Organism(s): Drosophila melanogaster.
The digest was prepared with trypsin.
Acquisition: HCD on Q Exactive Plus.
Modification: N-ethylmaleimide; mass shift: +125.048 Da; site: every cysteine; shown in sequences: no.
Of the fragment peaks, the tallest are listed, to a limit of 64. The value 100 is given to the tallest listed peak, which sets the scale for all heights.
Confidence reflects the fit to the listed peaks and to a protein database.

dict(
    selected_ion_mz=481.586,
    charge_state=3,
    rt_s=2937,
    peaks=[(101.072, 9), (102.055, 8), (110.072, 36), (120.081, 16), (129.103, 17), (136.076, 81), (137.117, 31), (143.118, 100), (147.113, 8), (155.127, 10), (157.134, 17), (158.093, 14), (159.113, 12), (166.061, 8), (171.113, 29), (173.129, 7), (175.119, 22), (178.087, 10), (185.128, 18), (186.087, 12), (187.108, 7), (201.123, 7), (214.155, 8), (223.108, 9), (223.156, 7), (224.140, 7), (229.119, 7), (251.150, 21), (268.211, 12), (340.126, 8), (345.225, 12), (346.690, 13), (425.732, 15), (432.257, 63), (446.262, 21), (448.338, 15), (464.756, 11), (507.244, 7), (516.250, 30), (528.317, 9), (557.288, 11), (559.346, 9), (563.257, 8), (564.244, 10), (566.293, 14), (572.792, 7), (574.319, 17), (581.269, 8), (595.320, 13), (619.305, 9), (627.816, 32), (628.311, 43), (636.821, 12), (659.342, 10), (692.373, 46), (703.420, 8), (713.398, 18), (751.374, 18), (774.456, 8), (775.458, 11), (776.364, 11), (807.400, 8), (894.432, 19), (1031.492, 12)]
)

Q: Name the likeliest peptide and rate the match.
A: AVQIHSDPYSAVR
Confidence: 99%

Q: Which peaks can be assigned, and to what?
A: Q immonium at 101.07, H immonium at 110.07, Y immonium at 136.08, a2 at 143.12, y1-NH3 at 158.09, b2 at 171.11, y1 at 175.12, internal IH-CO at 223.16, internal IH at 251.15, internal HSD at 340.13, y3 at 345.23, y6++ at 346.69, y4 at 432.26, y9-H2O++ at 507.24, y9++ at 516.25, y10++ at 572.79, y5 at 595.32, y11-H2O++ at 627.82, y11-NH3++ at 628.31, y11++ at 636.82, y6 at 692.37, b7 at 751.37, y7 at 807.40, y8 at 894.43, y9 at 1031.49